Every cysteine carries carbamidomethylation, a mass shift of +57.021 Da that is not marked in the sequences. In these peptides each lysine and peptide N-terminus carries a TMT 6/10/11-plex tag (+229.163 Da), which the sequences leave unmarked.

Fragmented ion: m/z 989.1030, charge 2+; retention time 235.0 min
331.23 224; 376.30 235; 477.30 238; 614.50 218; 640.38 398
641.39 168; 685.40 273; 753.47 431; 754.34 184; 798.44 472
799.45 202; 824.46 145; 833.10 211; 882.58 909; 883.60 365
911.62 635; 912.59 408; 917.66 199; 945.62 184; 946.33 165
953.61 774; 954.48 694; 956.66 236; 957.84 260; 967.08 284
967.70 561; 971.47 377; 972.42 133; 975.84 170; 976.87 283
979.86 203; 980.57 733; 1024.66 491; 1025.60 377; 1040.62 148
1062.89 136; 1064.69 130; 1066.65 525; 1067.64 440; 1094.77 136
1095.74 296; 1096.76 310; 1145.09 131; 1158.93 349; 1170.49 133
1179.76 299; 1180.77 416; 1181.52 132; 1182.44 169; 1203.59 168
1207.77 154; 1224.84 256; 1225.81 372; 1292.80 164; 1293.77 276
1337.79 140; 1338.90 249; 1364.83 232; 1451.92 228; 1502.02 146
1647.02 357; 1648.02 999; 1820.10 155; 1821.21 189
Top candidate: TPVSALLLAEIYTK
Chance of being right: 99%
Molecular formula: C87[13C]8H159N17[15N]2O25 | Calculated monoisotopic mass: 1976.1964 Da | Share of listed intensity explained: 48% | Bonds covered: 11 of 13 | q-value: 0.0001 | Observed mass: 1976.191 Da | Peptide ends: one end was not made by the enzyme
Annotation:
m/z 331.23: b1
m/z 376.30: y1
m/z 477.30: y2
m/z 614.50: b4
m/z 640.38: y3
m/z 641.39: y3 iso1
m/z 685.40: b5
m/z 753.47: y4
m/z 754.34: y4 iso1
m/z 798.44: b6
m/z 799.45: b6 iso1
m/z 882.58: y5
m/z 883.60: y5 iso1
m/z 911.62: b7
m/z 912.59: b7 iso1
m/z 953.61: y6
m/z 1024.66: b8
m/z 1025.60: b8 iso1
m/z 1066.65: y7
m/z 1067.64: y7 iso1
m/z 1095.74: b9
m/z 1179.76: y8
m/z 1224.84: b10
m/z 1292.80: y9
m/z 1337.79: b11
m/z 1647.02: y13

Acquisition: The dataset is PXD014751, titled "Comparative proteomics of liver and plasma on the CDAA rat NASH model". The sample analysed here came from Rattus norvegicus. Conditions of this sample: strain: Han Wistar (RjHan:WI); time: 12 weeks on diet; diet: CDAA and CSAA animals mixed in one TMT plex. Protease: trypsin. Mass spectrometer: Orbitrap Fusion Lumos. Fragmentation method: CID. Fragment masses are of low resolution, good to about 0.5 m/z.